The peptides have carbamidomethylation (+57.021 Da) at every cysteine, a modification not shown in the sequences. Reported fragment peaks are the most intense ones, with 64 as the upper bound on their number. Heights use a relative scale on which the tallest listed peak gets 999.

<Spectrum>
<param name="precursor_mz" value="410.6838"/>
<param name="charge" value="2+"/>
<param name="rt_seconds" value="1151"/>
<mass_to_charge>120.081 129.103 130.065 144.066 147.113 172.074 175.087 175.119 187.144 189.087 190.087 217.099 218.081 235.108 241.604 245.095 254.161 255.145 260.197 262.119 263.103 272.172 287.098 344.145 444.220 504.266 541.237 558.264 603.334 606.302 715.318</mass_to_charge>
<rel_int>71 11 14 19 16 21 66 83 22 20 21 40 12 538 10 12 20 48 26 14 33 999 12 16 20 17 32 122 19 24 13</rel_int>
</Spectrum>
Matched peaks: imm. F (120.081), y1 (175.119), a2 (235.108), b2-H2O (245.095), y2-H2O (254.161), y2-NH3 (255.145), internal FN (262.119), b2 (263.103), y2 (272.172), internal NGD (287.098), y4 (444.220), y5-NH3 (541.237), y5 (558.264)
What it could be:
1. DFNGDPR (99%)
Molecular formula: C34H49N11O13 | Theoretical neutral mass: 819.3511 Da | Mass error: +2.3 ppm | Share of listed intensity explained: 84% | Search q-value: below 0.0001

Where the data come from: Biological source: Moorella thermoacetica ATCC 39073. Conditions of this sample: strain: ATCC 39073. The enzyme used for digestion was trypsin. Spectra from Orbitrap Fusion Lumos, fragmentation method HCD.